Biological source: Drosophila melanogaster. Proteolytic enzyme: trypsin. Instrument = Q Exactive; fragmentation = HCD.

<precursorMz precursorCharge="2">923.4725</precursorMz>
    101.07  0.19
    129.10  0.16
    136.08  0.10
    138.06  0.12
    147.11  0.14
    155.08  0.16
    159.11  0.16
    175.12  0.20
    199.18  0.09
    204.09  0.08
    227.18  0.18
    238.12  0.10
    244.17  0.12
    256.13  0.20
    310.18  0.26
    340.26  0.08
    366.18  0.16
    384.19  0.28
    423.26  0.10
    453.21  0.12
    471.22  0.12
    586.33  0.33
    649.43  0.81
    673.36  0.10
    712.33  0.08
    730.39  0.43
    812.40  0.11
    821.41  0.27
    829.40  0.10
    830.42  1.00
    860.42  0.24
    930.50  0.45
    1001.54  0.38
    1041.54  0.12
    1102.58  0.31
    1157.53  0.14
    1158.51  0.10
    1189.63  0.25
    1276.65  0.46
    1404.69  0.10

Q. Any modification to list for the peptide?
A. No, none to report.

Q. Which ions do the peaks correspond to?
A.
y1 +R: 175.12
y6: 586.33
y7 +S: 673.36
y8 +G: 730.39
y10 +VT: 930.50
y11 +A: 1001.54
y12 +T: 1102.58
y13 +S: 1189.63
y14 +S: 1276.65
y18^2: 830.42
y18-18^2: 821.41
a2: 159.11
internal PG: 155.08
internal PGT-18: 238.12
internal PGT: 256.13
internal PGTQ: 384.19
internal PGTQS: 471.22
Q immonium: 101.07

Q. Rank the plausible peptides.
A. SVPGTQSSTAVTGSPSGGIR [near certain, 99%]

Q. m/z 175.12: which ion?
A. m/z 175.12: y1, the last residue (R), charge 1+.